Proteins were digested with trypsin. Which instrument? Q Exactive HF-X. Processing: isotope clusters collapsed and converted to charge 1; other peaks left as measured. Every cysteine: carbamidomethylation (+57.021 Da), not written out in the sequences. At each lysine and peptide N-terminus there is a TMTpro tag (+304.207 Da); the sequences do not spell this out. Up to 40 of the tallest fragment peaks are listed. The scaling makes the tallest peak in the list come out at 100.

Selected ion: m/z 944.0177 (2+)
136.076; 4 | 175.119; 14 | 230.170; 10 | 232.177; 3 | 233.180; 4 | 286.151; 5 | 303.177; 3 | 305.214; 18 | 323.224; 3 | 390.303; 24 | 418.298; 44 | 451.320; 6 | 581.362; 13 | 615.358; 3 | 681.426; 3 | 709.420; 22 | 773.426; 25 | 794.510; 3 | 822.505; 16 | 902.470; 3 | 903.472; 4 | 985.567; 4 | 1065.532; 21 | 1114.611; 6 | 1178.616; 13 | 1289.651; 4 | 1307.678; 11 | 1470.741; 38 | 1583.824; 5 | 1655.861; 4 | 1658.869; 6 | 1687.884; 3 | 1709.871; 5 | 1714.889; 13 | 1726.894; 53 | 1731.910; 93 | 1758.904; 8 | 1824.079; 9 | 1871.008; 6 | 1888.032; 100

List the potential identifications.
* IYQIYEGTAQIQR | almost certain

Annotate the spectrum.
b1 418.298, y7 773.426, a1 390.303, b3 709.420, y9 1065.532, cleaved tag 305.214, b4 822.505, y1 175.119, b2 581.362, y10 1178.616, b6 1114.611, y2-17 286.151, b5 985.567, immonium Y 136.076, y8 isotope 903.472, y11-17 1289.651, y5 615.358, y8 902.470, y2 303.177, a4 794.510, a3 681.426

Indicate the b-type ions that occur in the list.
b1, b2, b3, b4, b5 and b6.

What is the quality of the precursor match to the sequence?
The error is -0.7 ppm, given a calculated m/z of 944.0184.

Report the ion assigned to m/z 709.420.
m/z 709.420 represents b3, namely the first 3 residues (IYQ), charge 1+.

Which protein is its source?
Medium-chain specific acyl-CoA dehydrogenase, mitochondrial (ACADM, A0A9F2WGY5), residues 397 to 409.